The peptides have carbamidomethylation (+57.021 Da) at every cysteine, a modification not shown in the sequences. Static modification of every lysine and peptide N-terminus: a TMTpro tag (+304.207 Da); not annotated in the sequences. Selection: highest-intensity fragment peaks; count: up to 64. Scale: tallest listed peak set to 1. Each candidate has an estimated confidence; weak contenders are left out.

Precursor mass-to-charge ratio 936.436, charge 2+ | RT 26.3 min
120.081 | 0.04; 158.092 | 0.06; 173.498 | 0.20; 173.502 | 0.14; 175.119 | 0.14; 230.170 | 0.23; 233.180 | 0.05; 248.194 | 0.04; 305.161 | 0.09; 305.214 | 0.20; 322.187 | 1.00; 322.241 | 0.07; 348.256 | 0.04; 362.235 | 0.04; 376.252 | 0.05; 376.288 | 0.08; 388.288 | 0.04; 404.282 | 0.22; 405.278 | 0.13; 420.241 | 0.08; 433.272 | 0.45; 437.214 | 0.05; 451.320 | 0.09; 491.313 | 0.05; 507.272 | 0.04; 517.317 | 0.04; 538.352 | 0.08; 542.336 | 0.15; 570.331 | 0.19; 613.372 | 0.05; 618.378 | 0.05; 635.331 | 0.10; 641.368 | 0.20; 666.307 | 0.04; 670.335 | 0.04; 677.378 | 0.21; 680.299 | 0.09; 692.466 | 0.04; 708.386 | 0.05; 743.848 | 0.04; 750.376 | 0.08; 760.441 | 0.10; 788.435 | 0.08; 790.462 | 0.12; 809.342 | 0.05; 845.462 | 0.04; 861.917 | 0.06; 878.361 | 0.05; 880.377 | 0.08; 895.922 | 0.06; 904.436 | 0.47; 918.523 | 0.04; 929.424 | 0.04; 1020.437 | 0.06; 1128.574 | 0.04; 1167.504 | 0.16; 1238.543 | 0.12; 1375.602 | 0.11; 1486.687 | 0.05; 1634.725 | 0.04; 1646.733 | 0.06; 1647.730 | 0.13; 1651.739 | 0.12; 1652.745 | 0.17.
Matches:
1. QHAFGM(ox)AENEDFR - 0.99
Mods: oxidation on M6
Chemical formula: C74[13C]7H119N21[15N]2O26S
Monoisotopic mass: 1870.8593 Da
Matched intensity: 57%
Backbone bonds with an ion: 11 of 12
Source protein: Synapsin-2 (Syn2, Q63537)
Residues: 188-200
Organism: Rattus norvegicus
Annotation:
175.119,y(1)
322.187,y(2)
437.214,y(3)
680.299,y(5)
809.342,y(6)
880.377,y(7)
433.272,b(1)
570.331,b(2)
641.368,b(3)
788.435,b(4)
845.462,b(5)
158.092,y(1)-NH3
305.161,y(2)-NH3
1020.437,y(9)-CH4SO
1167.504,y(10)-CH4SO
1238.543,y(11)-CH4SO
1375.602,y(12)-CH4SO
1128.574,b(8)-CH4SO
1486.687,b(11)-CH4SO
405.278,a(1)
542.336,a(2)
613.372,a(3)
760.441,a(4)
904.436,precursor-CH4SO(2+)
120.081,immonium F
305.214,cleaved tag

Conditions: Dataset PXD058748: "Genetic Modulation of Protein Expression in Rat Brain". Derived from Rattus norvegicus. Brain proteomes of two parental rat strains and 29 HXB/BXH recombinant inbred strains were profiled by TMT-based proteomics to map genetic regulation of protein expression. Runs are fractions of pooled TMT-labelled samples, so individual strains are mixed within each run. The sample: material: whole brain. Protease: trypsin. Spectra from Orbitrap Fusion, fragmentation method HCD.